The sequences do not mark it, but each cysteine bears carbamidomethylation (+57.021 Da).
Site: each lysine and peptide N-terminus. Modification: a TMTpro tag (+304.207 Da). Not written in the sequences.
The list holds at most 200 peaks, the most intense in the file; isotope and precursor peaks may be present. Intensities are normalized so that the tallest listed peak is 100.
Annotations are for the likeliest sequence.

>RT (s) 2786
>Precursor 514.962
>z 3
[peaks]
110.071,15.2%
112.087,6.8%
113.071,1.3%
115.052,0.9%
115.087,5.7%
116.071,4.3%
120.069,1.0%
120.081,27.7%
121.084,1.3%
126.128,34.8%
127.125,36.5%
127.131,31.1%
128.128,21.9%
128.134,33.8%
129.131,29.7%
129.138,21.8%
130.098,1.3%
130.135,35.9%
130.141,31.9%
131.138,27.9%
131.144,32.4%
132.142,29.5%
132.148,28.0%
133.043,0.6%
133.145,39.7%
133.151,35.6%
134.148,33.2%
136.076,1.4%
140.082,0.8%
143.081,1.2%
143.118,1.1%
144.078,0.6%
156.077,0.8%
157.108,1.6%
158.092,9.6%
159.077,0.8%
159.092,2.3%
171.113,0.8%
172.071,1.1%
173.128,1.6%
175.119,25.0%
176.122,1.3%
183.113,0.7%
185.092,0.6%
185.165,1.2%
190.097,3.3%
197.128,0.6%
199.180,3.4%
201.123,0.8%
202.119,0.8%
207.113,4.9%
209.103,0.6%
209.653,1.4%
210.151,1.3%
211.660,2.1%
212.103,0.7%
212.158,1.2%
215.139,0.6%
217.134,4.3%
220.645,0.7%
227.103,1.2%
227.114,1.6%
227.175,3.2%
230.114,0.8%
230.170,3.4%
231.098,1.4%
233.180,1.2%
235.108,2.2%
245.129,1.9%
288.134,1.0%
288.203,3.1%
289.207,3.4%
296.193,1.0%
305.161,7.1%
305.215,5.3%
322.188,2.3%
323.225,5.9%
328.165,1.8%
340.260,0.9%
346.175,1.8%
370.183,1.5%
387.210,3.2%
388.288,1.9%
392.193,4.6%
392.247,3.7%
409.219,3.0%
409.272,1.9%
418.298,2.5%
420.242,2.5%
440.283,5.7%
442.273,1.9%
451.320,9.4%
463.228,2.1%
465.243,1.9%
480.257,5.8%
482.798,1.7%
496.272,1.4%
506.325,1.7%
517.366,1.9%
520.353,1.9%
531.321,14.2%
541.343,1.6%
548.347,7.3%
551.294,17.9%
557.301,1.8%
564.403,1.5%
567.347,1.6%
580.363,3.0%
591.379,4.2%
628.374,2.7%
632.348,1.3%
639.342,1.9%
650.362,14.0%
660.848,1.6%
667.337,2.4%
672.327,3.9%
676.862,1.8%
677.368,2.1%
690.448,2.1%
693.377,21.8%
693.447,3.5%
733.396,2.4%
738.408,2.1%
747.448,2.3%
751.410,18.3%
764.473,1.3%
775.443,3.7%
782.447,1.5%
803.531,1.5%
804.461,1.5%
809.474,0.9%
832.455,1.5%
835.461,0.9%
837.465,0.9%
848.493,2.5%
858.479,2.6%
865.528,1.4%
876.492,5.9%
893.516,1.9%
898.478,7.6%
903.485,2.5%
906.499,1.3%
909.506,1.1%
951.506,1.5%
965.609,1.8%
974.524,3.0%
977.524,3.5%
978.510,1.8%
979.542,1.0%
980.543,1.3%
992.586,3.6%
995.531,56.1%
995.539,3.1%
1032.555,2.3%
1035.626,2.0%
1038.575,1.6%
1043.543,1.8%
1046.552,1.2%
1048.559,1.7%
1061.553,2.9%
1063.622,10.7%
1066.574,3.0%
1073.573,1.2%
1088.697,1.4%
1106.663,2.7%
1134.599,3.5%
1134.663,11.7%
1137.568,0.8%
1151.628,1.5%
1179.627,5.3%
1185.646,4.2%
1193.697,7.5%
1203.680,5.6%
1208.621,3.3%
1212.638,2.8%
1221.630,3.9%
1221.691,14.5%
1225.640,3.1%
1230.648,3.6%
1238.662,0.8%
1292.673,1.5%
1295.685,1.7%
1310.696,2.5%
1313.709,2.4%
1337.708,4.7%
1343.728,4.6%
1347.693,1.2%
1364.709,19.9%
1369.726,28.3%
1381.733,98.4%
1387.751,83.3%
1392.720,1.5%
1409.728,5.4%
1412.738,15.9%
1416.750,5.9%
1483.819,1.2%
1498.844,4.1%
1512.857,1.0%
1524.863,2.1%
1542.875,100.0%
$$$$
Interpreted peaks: 112.09 is R-NH3 immonium, 120.08 is F immonium, 121.08 is F immonium M+1, 126.13 is reporter ion, 127.13 is reporter ion, 127.13 is reporter ion, 128.13 is reporter ion, 128.13 is reporter ion, 129.13 is reporter ion, 129.14 is reporter ion, 130.14 is reporter ion, 130.14 is reporter ion, 131.14 is reporter ion, 131.14 is reporter ion, 132.14 is reporter ion, 132.15 is reporter ion, 133.15 is reporter ion, 133.15 is reporter ion, 134.15 is reporter ion, 157.11 is y1-H2O, 158.09 is y1-NH3, 175.12 is y1, 176.12 is y1 M+1, 212.10 is internal AAS-H2O, 230.11 is internal AAS, 305.16 is y2-NH3, 305.22 is tag ion, 322.19 is y2, 328.17 is internal PFT-H2O, 346.18 is internal PFT, 392.19 is y3-NH3, 392.25 is b1, 409.22 is y3, 463.23 is y4-NH3, 480.26 is y4, 520.35 is a2, 531.32 is b2-NH3, 548.35 is b2, 551.29 is y5, 628.37 is b3-NH3, 632.35 is y6-H2O, 650.36 is y6, 733.40 is y7-H2O, 751.41 is y7, 775.44 is b4-NH3, 876.49 is b5-NH3, 893.52 is b5, 898.48 is y8, 977.52 is y9-H2O, 978.51 is y9-NH3, 992.59 is b6, 995.53 is y9, 1035.63 is a7, 1063.62 is b7, 1106.66 is a8, 1134.60 is y10-NH3, 1134.66 is b8, 1151.63 is y10, 1193.70 is a9, 1203.68 is b9-H2O, 1221.69 is b9, 1542.88 is parent
ID: SRPFTVAASFR (confidence 99%)
Modifications: only the fixed ones; Elemental formula: C64[13C]7H112N18[15N]2O18; Intensity explained: 62%; Backbone bonds with an ion: 10 of 10; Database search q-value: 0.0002; Observed mass: 1541.864 Da

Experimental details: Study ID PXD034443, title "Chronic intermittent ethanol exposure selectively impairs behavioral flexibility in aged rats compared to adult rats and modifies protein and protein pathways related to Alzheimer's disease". The sample was taken from Rattus norvegicus. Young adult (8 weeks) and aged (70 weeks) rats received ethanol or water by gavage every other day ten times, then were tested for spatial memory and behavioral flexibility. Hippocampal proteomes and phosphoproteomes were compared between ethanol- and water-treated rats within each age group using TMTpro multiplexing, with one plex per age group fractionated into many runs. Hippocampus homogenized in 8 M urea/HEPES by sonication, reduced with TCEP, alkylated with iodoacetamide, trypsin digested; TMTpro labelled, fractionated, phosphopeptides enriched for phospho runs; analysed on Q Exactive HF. Sample details: material: hippocampus; time: young adult (8 weeks old at start); tmt mix: ethanol gavage and water gavage rats; fraction: 13. Digestion: trypsin. Mass spectrometer used: Q Exactive HF.